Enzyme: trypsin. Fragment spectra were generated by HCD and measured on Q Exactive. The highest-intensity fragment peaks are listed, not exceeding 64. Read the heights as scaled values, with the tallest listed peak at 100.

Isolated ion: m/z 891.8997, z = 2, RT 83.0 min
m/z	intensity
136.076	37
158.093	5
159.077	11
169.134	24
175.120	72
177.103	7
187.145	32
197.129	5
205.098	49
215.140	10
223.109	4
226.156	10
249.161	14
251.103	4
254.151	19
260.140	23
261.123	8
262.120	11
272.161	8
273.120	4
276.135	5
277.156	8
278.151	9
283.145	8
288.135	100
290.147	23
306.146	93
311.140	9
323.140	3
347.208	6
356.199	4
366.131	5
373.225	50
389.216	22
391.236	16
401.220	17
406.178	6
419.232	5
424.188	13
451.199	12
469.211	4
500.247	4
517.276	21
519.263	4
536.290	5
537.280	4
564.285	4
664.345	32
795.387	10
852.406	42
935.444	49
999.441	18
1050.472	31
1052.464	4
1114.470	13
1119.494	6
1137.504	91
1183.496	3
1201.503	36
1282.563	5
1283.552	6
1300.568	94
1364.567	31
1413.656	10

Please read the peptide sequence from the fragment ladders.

Precursor (2+) at m/z 891.8997: neutral mass 1781.785 Da.

y ions in order from the C-terminus, measured from water plus a proton (19.018):
y1 175.120: +156.102 = R
y2 290.147: +115.027 = D
y3 389.216: +99.069 = V
y4 517.276: +128.060 = Q
y5 664.345: +147.069 = F
y6 795.387: +131.042 = M
y7 852.406: +57.019 = G
y8 999.441: +147.035 = M(+15.99)
y9 1114.470: +115.029 = D
y10 1201.503: +87.033 = S
y11 1364.567: +163.064 = Y
Last y -> MH+ (whole peptide): 418.23 = residues not identified by this step

b ladder from the N-terminus, baseline proton = 1.007:
b2 205.098: +204.091 = maybe F + G; order not shown
b3 306.146: +101.048 = T
b4 419.232: +113.086 = L/I

The steps fix {204.091}TLYSDM[Oxidation]GMFQVDR, where a mass stands for residues that they leave open. L = Leu or Ile.

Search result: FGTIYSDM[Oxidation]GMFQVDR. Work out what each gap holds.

Gap 204.091 -> FG (204.090)
The whole peptide comes to 1781.775 Da, against 1781.785 measured.

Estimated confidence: confident, 99%
Peak annotations: 288.135: b3-H2O, 1300.568: y11-CH4SO, 306.146: b3, 1137.504: y10-CH4SO, 175.120: y1, 935.444: y8-CH4SO, 205.098: b2, 852.406: y7, 136.076: imm(Y), 1201.503: y10, 664.345: y5, 187.145: TI-CO internal, 1050.472: y9-CH4SO, 1364.567: y11, 290.147: y2, 389.216: y3, 517.276: y4, 254.151: GTI-H2O internal, 999.441: y8, 401.220: b4-H2O, 391.236: a4, 249.161: IY-CO internal, 1114.470: y9, 159.077: GT internal, 215.140: TI internal, 795.387: y6, 1413.656: y12-CH4SO, 278.151: a3, 272.161: GTI internal, 277.156: IY internal, 177.103: a2, 276.135: FQ internal, 158.093: y1-NH3, 197.129: TI-H2O internal, 366.131: YSD internal, 419.232: b4, 273.120: y2-NH3, 251.103: YS internal, 223.109: YS-CO internal, 500.247: y4-NH3, 564.285: b5-H2O, 1183.496: y10-H2O